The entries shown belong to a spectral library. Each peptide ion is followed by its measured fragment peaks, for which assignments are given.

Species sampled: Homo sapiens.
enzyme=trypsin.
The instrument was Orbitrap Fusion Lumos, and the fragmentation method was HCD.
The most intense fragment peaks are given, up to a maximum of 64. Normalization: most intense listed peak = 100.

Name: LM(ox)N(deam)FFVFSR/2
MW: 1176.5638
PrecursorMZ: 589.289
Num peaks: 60
120.081 5 Imm-F
129.102 2
136.076 3
147.113 1
157.097 1
169.133 8
175.119 5 y1
180.102 48
197.128 10 b2-CH4SO
201.123 1
233.165 1
243.072 2
244.100 3
261.127 24 b2
262.151 6 y2
263.070 7 M(ox)N(deam) internal
312.155 4 b3-CH4SO
314.146 1
375.171 1
376.154 13 b3
380.717 1
381.220 1
392.193 2 y3-NH3
409.220 20 y3
410.138 6 M(ox)N(deam)F internal
410.171 2 N(deam)FF internal
495.227 5 a4
500.748 5 y8-CH4SO++
508.288 21 y4
509.239 1 N(deam)FFV internal
523.222 3 b4
523.743 1 y8-H2O++
524.234 2 y8-NH3++
532.747 6 y8++
548.285 1
556.798 3
557.208 2 M(ox)N(deam)FF internal
557.291 23 prec-CH4SO++
571.253 2
579.772 1
627.370 1
642.296 2 a5
655.356 37 y5
670.291 2 b5
670.886 2
706.403 2
760.425 1
761.432 2
802.424 28 y6
847.410 1
899.441 2 y7-H2O
916.466 12
917.452 100 y7
927.438 1
1000.489 7 y8-CH4SO
1003.498 2
1010.472 1
1028.483 1
1064.487 12 y8
1074.470 2
How sure: 99%